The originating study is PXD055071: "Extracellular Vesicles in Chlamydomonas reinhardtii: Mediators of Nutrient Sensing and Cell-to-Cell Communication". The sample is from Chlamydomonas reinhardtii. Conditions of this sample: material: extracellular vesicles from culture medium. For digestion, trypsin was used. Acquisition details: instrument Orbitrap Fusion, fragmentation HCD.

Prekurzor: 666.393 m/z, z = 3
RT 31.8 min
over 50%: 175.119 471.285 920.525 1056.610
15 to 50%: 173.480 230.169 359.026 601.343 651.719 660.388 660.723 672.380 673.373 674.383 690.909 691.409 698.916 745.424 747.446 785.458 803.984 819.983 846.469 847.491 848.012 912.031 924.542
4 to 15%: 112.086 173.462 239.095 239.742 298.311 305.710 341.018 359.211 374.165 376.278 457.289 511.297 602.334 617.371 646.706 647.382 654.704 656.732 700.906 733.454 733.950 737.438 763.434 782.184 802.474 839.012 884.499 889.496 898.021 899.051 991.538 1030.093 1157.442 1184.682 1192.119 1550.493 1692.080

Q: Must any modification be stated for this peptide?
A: Yes, list a TMT 6/10/11-plex tag on the N-terminus.

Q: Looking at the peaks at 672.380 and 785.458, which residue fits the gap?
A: It works out to 113.078, which fits leucine or isoleucine (L/I) (residue mass 113.084).

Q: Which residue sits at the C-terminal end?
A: Arginine [R].

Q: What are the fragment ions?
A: y1 175.119, y5 617.371, y6 674.383, y7 745.424, y8 846.469, y10 1056.610, y13(2+) 698.916, y14(2+) 763.434, y15(2+) 819.983, b1 359.211, b3 601.343, b4 672.380, b5 785.458, b6(2+) 471.285, b11(2+) 690.909, b12(2+) 747.446, b13(2+) 803.984, b14(2+) 847.491, b15(2+) 912.031, y3-NH3 374.165, b6-NH3 924.542, b7-NH3(2+) 511.297, p-H2O(3+) 660.388, p-NH3(3+) 660.723, imm R-NH3 112.086, cleaved tag 230.169, b11(2+) isotope 691.409

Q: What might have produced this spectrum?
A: (tmt)-ELEALRPLTAGILSER
P(correct): 0.99